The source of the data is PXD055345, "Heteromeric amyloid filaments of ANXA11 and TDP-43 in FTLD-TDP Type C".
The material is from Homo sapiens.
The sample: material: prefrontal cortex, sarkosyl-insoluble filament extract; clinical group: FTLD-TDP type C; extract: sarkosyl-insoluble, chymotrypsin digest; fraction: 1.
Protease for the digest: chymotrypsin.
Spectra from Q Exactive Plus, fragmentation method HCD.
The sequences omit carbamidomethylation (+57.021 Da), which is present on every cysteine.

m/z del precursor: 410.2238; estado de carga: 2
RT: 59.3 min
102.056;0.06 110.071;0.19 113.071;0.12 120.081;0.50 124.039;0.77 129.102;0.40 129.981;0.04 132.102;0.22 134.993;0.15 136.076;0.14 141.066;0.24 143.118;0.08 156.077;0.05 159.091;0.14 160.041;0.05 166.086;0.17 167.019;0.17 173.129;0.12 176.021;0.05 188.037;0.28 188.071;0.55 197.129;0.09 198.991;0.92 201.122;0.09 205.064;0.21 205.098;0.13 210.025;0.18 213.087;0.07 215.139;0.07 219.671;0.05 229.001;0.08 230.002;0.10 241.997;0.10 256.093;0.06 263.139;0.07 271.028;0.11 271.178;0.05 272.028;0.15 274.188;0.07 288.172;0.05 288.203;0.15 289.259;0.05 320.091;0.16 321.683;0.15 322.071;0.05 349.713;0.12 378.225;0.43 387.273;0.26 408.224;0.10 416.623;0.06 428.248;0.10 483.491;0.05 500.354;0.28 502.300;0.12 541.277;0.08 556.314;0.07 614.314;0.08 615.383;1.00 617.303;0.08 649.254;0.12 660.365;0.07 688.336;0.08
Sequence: GM(+15.99)DLVRL (0.99)
Precursor error: +1.2 ppm
Share of listed intensity explained: 28%
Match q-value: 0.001
Precursor neutral mass: 818.433 Da
Order not shown by the fragments: G1-M2
Peak annotations: y1 (132.102), b2-CH4SO (141.066), b2 (205.064), b3-CH4SO (256.093), y2-NH3 (271.178), y2 (288.203), b3 (320.091), parent-CH4SO^2 (378.225), y3 (387.273), y4 (500.354), y5 (615.383)